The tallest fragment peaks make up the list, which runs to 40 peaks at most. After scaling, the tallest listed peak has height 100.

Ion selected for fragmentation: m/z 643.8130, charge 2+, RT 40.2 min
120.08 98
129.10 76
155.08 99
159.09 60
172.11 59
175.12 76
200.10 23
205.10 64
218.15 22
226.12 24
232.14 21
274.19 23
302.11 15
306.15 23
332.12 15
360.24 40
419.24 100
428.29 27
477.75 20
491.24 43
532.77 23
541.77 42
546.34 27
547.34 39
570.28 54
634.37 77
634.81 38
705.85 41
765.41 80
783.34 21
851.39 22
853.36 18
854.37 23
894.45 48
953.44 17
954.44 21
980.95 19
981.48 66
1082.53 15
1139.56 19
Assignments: y1 +R 175.12, y3 +PF 419.24, y4 +K 547.34, y5 +S 634.37, y6 +M 765.41, y7 +E 894.45, y8 +S 981.48, y8^2 491.24, y9 +T 1082.53, y9^2 541.77, y10 +G 1139.56, y10^2 570.28, b2 +FG 205.10, b3 +T 306.15, y9-18^2 532.77, precursor-18^2 634.81, imm. F 120.08
Peptide: FGTSEMSKPFR (0.99)
PTMs: none
Elemental formula: C57H87N15O17S
Calculated mass: 1285.6125 Da
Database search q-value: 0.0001
Precursor neutral mass: 1285.611 Da
Order not fixed by the main ion series: P9-F10

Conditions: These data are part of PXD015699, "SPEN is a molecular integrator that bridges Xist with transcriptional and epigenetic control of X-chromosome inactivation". The analysed material came from Mus musculus. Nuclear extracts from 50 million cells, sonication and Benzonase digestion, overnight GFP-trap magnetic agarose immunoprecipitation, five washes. Conditions of this sample: material: nuclear extract; extract: GFP-trap immunoprecipitate. Digest: trypsin. Mass spectrometer Q Exactive HF-X, fragmentation HCD.